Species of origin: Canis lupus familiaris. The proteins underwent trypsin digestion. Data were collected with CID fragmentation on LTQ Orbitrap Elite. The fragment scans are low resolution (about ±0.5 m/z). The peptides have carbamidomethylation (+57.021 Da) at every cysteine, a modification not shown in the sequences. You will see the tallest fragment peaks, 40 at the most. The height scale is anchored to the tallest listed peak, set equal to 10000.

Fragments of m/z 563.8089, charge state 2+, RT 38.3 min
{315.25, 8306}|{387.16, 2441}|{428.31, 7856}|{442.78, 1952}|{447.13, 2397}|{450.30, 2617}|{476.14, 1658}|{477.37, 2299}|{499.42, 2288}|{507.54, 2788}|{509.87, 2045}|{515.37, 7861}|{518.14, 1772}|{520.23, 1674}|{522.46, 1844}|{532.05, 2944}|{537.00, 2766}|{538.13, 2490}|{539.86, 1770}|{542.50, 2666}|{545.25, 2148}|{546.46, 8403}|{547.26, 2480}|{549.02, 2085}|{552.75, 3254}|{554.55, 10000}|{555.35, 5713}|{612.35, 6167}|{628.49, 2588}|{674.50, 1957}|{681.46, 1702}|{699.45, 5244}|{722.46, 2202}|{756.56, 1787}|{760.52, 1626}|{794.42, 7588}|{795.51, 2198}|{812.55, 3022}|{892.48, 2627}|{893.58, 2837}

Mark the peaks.
y(3) 315.25, y(4) 428.31, y(5) 515.37, y(6) 628.49, y(7) 756.56, y(8)^2 442.78, y(9)^2 507.54, b(4) 499.42, b(5) 612.35, b(6) 699.45, b(7) 812.55, b(6)-18 681.46, b(7)-18 794.42, b(8)-17 892.48, prec-18^2 554.55, b(7)-18+i 795.51

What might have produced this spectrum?
[+42.0106]-AEQQISLPAK (prob. 0.99)

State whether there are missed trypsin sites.
No missed cleavages.

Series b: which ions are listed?
b4, b5, b6 and b7.

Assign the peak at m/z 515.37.
You are looking at y(5) at m/z 515.37, which corresponds to the last 5 residues (SLPAK), charge 1+.